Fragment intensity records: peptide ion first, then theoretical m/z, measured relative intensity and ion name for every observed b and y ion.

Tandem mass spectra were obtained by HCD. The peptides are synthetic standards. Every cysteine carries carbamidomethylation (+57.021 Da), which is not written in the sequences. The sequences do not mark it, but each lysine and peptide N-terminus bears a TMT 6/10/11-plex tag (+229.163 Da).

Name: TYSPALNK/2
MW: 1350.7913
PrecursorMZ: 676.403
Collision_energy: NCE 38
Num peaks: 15
331.218 86 b1
376.276 49 y1
386.250 7 y5^2
490.319 55 y2
494.281 62 b2
581.313 84 b3
603.403 32 y3
674.440 14 y4
678.366 2 b4
749.403 28 b5
771.493 100 y5
858.525 36 y6
862.487 17 b6
976.530 11 b7
1021.588 25 y7

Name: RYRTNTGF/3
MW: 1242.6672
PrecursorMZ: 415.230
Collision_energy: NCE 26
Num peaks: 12
166.086 82 y1
193.639 5 b1^2
223.108 30 y2
275.171 12 b2^2
324.155 3 y3
353.222 5 b3^2
403.745 3 b4^2
460.767 12 b5^2
511.291 13 b6^2
539.801 100 b7^2
695.347 3 y6
858.410 3 y7

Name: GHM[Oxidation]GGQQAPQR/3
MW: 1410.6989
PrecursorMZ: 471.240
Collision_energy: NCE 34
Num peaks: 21
175.119 18 y1
200.619 11 y3^2
212.629 18 b2^2
286.147 24 b3^2
287.192 4 b1
303.178 4 y2
314.657 17 b4^2
343.168 18 b5^2
400.230 70 y3
407.197 26 b6^2
424.251 64 b2
471.267 100 y4
506.745 8 b8^2
571.286 3 b3
599.326 40 y5
628.307 2 b4
685.329 6 b5
727.385 11 y6
784.406 12 y7
813.388 4 b6
841.427 19 y8